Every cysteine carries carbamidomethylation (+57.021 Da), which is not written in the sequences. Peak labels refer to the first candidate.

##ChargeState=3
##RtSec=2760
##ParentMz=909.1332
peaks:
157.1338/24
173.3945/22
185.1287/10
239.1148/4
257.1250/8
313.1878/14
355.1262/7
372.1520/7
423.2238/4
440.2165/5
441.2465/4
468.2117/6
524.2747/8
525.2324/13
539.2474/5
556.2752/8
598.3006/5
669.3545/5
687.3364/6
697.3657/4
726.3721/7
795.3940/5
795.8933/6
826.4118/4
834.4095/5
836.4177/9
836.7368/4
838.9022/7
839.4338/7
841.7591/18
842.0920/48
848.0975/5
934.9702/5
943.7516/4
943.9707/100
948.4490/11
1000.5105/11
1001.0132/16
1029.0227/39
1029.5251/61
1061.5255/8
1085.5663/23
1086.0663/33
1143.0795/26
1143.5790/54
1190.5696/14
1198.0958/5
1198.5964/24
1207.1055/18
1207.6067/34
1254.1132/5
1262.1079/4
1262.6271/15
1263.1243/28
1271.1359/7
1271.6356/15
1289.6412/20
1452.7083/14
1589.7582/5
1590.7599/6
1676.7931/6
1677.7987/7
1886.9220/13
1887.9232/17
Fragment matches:
* 423.2238 = y3 +FEK
* 524.2747 = y4 +T
* 687.3364 = y5 +Y
* 834.4095 = y6 +F
* 948.4490 = y7 +N
* 1061.5255 = y8 +L
* 1190.5696 = y9 +E
* 1289.6412 = y10 +V
* 1452.7083 = y11 +Y
* 1589.7582 = y12 +H
* 795.3940 = y12++
* 1676.7931 = y13 +S
* 838.9022 = y13++
* 1886.9220 = y15 +PI
* 943.9707 = y15++
* 1000.5105 = y16++ +I
* 1029.0227 = y17++ +G
* 1085.5663 = y18++ +L
* 1143.0795 = y19++ +D
* 1207.1055 = y20++ +Q
* 1271.1359 = y21++ +Q
* 185.1287 = b2 +AI
* 313.1878 = b3 +Q
* 441.2465 = b4 +Q
* 556.2752 = b5 +D
* 669.3545 = b6 +L
* 726.3721 = b7 +G
* 1271.6356 = y10-H2O
* 934.9702 = y15-H2O++
* 1198.0958 = y20-H2O++
* 1198.5964 = y20-NH3++
* 1262.6271 = y21-NH3++
* 539.2474 = b5-NH3
* 1143.5790 = b20-NH3++
* 157.1338 = a2
* 257.1250 = internal QQ
* 372.1520 = internal QQD
* 598.3006 = internal PISHY
* 697.3657 = internal PISHYV
* 795.8933 = y12++ 13C
* 1001.0132 = y16++ 13C
* 1029.5251 = y17++ 13C
* 1086.0663 = y18++ 13C
* 1207.6067 = y20++ 13C
* 1263.1243 = y21-NH3++ 13C
* 1590.7599 = y12 13C
* 1677.7987 = y13 13C
* 1887.9232 = y15 13C
Candidate: AIQQDLGIPISHYVELNFYTFEK 0.99
Bonds covered: 18 of 22
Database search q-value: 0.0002
Protein: Putative transcriptional regulator YvhJ (yvhJ, A0A0D8FXJ1)
Location: 168-190
Species: Ferrimicrobium acidiphilum

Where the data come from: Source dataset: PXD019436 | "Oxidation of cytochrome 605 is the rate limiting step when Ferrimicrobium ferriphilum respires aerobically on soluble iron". Organism: Ferrimicrobium acidiphilum DSM 19497. Sample conditions: run type: fraction series; strain: DSM 19497; material: cells; fraction: basic reverse phase fraction 03. Digested with trypsin. Recorded with HCD fragmentation (instrument: Orbitrap Fusion).